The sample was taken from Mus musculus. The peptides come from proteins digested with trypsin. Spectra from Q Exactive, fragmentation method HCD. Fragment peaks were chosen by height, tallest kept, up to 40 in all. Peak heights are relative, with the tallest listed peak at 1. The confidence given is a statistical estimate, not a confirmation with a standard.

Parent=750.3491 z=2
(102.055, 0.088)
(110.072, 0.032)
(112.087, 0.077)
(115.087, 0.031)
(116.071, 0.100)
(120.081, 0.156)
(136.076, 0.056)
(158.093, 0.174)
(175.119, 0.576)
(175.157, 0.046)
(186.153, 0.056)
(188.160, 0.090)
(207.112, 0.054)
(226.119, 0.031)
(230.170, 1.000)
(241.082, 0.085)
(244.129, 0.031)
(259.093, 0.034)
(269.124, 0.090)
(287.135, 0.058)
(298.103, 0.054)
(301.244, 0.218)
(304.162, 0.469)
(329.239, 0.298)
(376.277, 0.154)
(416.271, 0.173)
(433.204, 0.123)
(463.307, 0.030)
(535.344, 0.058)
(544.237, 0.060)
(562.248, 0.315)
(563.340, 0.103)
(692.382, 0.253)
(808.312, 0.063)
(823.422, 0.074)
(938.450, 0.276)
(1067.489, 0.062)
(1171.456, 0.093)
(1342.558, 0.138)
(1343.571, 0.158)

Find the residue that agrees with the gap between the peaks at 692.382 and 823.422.
Gap of 131.040 observed, consistent with residue mass 131.040 for methionine (M).

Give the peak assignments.
102.06 immonium E, 112.09 immonium R-NH3, 120.08 immonium F, 158.09 y1-NH3, 175.12 y1, 230.17 intact tag, 241.08 EE-H2O internal, 259.09 EE internal, 287.14 y2-NH3, 301.24 a1, 304.16 y2, 329.24 b1, 416.27 b2, 433.20 y3, 535.34 a3, 544.24 y4-H2O, 562.25 y4, 563.34 b3, 692.38 b4, 808.31 y6, 823.42 b5, 938.45 b6, 1067.49 b7, 1171.46 y9

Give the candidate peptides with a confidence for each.
[TMT6plex]-VSFEMDEEER (high)

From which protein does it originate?
MICOS complex subunit Mic25 (Chchd6, Q91VN4), residues 12 to 21.

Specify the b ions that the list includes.
b1, b2, b3, b4, b5, b6 and b7.

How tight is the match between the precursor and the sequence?
The m/z should be 750.3479 in theory, so the error is +1.6 ppm.